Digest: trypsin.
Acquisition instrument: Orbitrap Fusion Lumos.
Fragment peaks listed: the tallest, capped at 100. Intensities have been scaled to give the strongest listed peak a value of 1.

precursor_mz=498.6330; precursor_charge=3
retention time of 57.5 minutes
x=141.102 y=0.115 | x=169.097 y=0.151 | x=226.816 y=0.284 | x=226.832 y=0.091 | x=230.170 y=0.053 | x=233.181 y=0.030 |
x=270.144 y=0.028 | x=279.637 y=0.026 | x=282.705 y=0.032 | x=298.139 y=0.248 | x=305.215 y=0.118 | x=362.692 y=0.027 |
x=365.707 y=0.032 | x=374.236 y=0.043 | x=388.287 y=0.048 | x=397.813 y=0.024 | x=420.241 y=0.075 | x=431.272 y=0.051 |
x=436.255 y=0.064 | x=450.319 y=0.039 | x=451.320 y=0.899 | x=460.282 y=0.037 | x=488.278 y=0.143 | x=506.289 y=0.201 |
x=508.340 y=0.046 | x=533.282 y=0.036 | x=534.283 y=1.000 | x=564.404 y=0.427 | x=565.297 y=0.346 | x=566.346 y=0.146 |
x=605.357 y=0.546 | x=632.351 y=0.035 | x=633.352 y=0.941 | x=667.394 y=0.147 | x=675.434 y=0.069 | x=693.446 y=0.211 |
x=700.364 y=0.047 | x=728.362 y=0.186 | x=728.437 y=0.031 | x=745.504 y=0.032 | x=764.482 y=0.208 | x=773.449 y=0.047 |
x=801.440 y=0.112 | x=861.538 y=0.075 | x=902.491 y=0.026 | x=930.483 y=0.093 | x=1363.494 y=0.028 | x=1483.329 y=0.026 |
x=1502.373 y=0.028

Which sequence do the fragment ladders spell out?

A precursor at m/z 498.6330 with charge 3+ means a neutral mass of 1492.877 Da.

y ladder from the C-terminus, baseline water + proton = 19.018:
y1 451.320: +432.302 = K(+304.21)
y2 564.404: +113.084 = L/I
y3 693.446: +129.042 = E
y4 764.482: +71.036 = A
y5 861.538: +97.056 = P
Whole peptide (MH+) minus the last y ion: 632.35 = residues left unassigned

b ions in order from the N-terminus, measured from a proton (1.007):
b1 420.241: +419.234 = perhaps D, after taking off the terminal +304.21
b2 534.283: +114.042 = N
b3 633.352: +99.069 = V
b5 801.440: +168.088 = perhaps A + P (order unknown)
b6 930.483: +129.043 = E
Interval from the last b ion to the full peptide (MH+ less H2O): 545.39 = perhaps K(+304.21) + L/I (order unknown)

Result: [419.234]NVPAELK[TMTpro], incomplete where a mass is shown. Mass does not tell L from I, so L stands for either.

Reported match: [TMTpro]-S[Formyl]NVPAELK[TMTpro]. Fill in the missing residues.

419.234: [TMTpro]-S[Formyl], 419.234 by calculation
Whole peptide: calculated 1492.875 Da, measured 1492.877.

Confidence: 85%
Fragment assignments: 141.102 = PA-CO internal, 169.097 = PA internal, 282.705 = y(2)^2+, 298.139 = PAE internal, 305.215 = intact tag, 374.236 = y(4)-NH3^2+, 420.241 = b(1), 431.272 = y(5)^2+, 451.320 = y(1), 506.289 = a(2), 534.283 = b(2), 564.404 = y(2), 605.357 = a(3), 633.352 = b(3), 675.434 = y(3)-H2O, 693.446 = y(3), 764.482 = y(4), 773.449 = a(5), 801.440 = b(5), 861.538 = y(5), 902.491 = a(6), 930.483 = b(6)